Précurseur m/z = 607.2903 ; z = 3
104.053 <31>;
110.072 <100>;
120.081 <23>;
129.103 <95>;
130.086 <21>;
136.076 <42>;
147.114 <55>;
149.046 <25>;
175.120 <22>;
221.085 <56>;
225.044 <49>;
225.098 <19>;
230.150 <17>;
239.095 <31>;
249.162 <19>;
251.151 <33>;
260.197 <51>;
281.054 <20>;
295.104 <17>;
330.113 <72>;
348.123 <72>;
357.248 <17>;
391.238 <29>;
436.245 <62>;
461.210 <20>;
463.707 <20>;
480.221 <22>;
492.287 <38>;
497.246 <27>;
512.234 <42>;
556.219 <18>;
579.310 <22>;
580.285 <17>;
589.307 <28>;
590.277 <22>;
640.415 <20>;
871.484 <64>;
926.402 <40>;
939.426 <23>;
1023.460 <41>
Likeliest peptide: HSAMELKPPSMASYDR
Confidence: 90%
Other candidates: -
Chemical formula: C77H122N22O25S2 | Monoisotopic mass: 1818.8393 Da | Share of listed intensity explained: 26% | Protein's organism: Saccharomyces cerevisiae | Measured neutral mass: 1818.849 Da | Order not fixed by the main ion series: H1-S2, A3-E5, L6-K7, P9-D15
Assignments: M immonium (104.053), H immonium (110.072), Y immonium (136.076), y1 (175.120), b2 (225.098), y8++ (463.707), y9++ (512.234), b5 (556.219), y8 (926.402), y9 (1023.460)

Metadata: Biological source: Saccharomyces cerevisiae. The study screens AMPylated (and phosphorylated) proteins in yeast mitochondria from wild-type cells and cells lacking the SelO-family AMPylase Fmp40. Percoll-purified mitochondria from both strains were analysed label-free, alongside Trx3-myc pull-downs from both backgrounds. A role for Atp16 serine 29 modification in ATP synthase coupling was then tested with point mutants. Recorded for this sample: material: mitochondria; genotype: wild type; method: Orbitrap Exploris 480, DDA positive mode. Proteolysis was carried out with trypsin. The peptide ions were fragmented by HCD.